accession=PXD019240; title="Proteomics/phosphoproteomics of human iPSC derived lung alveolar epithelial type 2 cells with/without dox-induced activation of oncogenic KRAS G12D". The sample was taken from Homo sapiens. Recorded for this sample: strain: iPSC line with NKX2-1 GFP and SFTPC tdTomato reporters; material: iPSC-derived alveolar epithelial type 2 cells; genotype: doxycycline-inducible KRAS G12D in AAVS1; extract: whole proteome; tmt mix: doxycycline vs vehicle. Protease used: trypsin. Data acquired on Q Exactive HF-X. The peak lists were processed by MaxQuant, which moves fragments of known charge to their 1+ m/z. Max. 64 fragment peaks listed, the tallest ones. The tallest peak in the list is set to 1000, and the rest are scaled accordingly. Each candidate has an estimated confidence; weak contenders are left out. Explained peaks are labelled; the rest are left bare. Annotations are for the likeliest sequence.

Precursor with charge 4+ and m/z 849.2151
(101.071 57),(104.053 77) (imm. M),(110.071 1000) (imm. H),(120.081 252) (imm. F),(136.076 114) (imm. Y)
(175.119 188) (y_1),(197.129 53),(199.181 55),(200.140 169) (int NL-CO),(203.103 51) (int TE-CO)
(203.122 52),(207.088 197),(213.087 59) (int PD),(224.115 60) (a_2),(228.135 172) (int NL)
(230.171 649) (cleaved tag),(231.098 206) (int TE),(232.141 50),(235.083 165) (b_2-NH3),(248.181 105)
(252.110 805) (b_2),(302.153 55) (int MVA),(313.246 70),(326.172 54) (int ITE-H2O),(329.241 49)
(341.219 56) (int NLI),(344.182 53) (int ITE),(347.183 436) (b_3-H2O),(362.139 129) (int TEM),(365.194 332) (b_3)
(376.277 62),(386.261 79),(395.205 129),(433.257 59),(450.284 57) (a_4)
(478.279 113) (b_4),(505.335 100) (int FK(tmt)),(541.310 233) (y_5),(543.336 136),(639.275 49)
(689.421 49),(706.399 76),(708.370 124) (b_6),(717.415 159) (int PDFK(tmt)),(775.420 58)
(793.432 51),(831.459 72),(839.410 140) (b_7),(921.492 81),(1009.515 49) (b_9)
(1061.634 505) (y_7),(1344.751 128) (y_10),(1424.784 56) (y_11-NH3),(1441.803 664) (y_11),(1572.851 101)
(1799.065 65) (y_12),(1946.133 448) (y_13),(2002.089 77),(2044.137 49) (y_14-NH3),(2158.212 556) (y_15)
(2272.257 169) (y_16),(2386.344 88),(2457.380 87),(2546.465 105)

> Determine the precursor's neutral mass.
3392.831 Da. Working: subtract the proton mass 1.00728 from the m/z, then multiply by 4.

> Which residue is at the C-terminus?
It is arginine (R).

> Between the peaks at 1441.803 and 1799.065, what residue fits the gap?
gap=357.262; residue=lysine (K) with a TMT 6/10/11-plex tag; residue mass=357.258

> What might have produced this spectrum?
HNLITEMVALNPDFK(tmt)PPADYK(tmt)PPATR - 0.99

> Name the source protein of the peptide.
Splicing factor 1 (SF1, Q15637), residues 110 to 135.

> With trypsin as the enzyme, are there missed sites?
Missed sites: 0.